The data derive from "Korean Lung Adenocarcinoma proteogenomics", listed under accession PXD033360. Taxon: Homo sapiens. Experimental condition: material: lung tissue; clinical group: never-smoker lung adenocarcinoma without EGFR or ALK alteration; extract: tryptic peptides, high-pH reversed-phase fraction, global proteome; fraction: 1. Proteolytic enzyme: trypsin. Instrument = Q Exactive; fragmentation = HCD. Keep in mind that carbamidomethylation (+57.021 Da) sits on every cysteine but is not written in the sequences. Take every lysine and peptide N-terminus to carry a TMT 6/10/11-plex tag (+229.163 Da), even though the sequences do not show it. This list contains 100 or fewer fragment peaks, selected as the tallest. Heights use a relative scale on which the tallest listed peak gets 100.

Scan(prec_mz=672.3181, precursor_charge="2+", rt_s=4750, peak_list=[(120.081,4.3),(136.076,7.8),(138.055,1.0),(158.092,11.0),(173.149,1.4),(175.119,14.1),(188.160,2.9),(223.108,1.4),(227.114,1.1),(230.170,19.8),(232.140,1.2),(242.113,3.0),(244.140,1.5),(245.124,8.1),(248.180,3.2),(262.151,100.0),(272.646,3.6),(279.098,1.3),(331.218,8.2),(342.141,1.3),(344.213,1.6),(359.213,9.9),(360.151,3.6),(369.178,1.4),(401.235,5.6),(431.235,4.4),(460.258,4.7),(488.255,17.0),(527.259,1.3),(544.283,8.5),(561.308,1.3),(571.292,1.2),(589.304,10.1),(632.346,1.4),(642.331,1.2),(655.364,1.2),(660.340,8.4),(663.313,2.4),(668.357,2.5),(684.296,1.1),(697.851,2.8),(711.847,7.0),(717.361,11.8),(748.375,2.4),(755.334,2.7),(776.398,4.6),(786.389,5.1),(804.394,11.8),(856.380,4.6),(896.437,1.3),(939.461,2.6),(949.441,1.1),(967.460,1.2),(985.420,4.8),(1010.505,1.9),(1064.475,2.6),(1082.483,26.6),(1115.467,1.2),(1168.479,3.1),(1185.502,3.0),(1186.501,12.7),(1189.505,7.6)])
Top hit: EETAGSYDSR
Confidence in the match: firm, 99%
Chemical formula: C52[13C]4H87N14[15N]O23
Theoretical neutral mass: 1342.6204 Da
Precursor error: +0.9 ppm
Backbone bonds with an ion: 9 of 9
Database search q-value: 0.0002
Taxon: Homo sapiens
Precursor neutral mass: 1342.622 Da
Assignments: 136.076 = immonium Y | 158.092 = y1-NH3 | 175.119 = y1 | 230.170 = cleaved tag | 244.140 = y2-H2O | 245.124 = y2-NH3 | 262.151 = y2 | 279.098 = int(YD) | 331.218 = a1 | 359.213 = b1 | 360.151 = y3-NH3 | 460.258 = a2 | 488.255 = b2 | 561.308 = a3 | 571.292 = b3-H2O | 589.304 = b3 | 632.346 = a4 | 642.331 = b4-H2O | 660.340 = b4 | 663.313 = precursor-H2O(2+) | 684.296 = y6 | 717.361 = b5 | 755.334 = y7 | 776.398 = a6 | 786.389 = b6-H2O | 804.394 = b6 | 856.380 = y8 | 939.461 = a7 | 949.441 = b7-H2O | 967.460 = b7 | 985.420 = y9 | 1064.475 = b8-H2O | 1082.483 = b8